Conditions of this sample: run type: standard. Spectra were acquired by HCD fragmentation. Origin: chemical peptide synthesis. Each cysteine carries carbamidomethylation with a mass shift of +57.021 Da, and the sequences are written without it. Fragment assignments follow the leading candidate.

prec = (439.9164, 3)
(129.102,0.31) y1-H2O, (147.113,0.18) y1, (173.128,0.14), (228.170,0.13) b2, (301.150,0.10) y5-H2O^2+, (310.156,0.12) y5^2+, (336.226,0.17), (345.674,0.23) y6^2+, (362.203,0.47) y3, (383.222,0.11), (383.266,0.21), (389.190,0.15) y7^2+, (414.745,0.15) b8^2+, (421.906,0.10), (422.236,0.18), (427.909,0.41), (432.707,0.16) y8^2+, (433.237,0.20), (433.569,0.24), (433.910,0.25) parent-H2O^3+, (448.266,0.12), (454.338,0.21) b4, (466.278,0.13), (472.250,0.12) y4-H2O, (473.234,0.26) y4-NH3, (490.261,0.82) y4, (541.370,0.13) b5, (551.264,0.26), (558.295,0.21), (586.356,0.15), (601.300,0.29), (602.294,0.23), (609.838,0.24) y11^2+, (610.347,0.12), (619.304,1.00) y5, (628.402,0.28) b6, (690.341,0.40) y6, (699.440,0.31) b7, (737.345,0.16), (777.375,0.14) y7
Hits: {"VKLLSSAEQSQK": "99%"}
PTMs: none | Formula: C56H100N16O20 | Monoisotopic mass: 1316.7300 Da | Intensity explained: 64% | Bond coverage: 9 of 11